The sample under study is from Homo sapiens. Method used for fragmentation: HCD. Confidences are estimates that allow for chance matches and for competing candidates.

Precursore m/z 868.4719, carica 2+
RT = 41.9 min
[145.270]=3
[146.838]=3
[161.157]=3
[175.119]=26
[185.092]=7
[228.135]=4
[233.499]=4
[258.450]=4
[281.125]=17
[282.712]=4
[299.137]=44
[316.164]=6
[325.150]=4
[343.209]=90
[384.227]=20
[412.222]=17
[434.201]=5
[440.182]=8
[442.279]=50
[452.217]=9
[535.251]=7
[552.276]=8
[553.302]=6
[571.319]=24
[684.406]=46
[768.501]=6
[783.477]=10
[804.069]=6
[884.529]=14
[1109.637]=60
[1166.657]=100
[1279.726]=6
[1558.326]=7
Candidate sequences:
#1 SAPSNLGPQTVLEVPAR: very high, 99%
Modifications: none
Formula: C75H126N22O25
Calculated mass: 1734.9264 Da
Bond coverage: 10 of 16
Source protein: Transmembrane protein C16orf54 (C16orf54, Q6UWD8)
Residues: 132-148
Protein's organism: Homo sapiens
Neutral mass: 1734.929 Da
Identified fragments: 175.119 -> y1; 185.092 -> int PS; 228.135 -> a3; 281.125 -> int PSN-H2O; 299.137 -> int PSN; 325.150 -> b4-H2O; 343.209 -> y3; 412.222 -> int PSNL; 440.182 -> b5-NH3; 442.279 -> y4; 552.276 -> b6-H2O; 571.319 -> y5; 684.406 -> y6; 783.477 -> y7; 884.529 -> y8; 1109.637 -> y10; 1166.657 -> y11; 1279.726 -> y12